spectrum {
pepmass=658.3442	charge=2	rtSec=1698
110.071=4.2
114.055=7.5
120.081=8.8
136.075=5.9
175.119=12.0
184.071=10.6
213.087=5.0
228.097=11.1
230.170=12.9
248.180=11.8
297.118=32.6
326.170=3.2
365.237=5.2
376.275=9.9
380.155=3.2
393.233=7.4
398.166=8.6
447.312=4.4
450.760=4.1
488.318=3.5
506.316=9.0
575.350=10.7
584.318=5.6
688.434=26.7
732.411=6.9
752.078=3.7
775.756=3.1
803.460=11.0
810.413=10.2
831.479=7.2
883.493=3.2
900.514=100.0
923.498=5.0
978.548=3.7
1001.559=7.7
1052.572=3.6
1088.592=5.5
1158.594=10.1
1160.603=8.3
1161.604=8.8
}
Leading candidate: (+42.01)-ANSTPDISSILR 99%
PTMs: acetylation on the N-terminus
Elemental formula: C55H94N16O21
Monoisotopic mass: 1314.6779 Da
Explained intensity: 62%
Cleavages seen: 9 of 11
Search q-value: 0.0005
Protein: K Homology domain-containing protein (CTHT_0000680, G0RYV2)
Protein's organism: Chaetomium thermophilum
Annotation: 900.514 y8+, 297.118 b3-H2O+, 688.434 y6+, 175.119 y1+, 228.097 b2+, 803.460 y7+, 575.350 y5+, 398.166 b4-H2O+, 1001.559 y9+, 114.055 b1+, 393.233 y7-H2O++, 1088.592 y10+, 213.087 PD internal, 450.760 y8++, 488.318 y4+, 326.170 PDI internal, 883.493 y8-NH3+
Further peaks fit a co-eluting peptide: (+229.16)-YIPEVFYR (2+), giving 506.316 b2+, 584.318 y4+, 732.411 b4+, 810.413 y6+, 831.479 b5+, 923.498 y7+, 978.548 b6+

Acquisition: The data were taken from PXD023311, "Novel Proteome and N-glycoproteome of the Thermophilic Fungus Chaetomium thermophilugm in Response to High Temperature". The sample was prepared from Thermochaetoides thermophila. Experimental condition: strain: CGMCC 3.17990; material: mycelium; medium: CCM medium; time: 3 days growth; temperature: 30, 50 and 55 °C mixed in one TMT set; fraction: 18. Digestion of the proteins employed trypsin. Recorded with HCD fragmentation (instrument: Q Exactive Plus).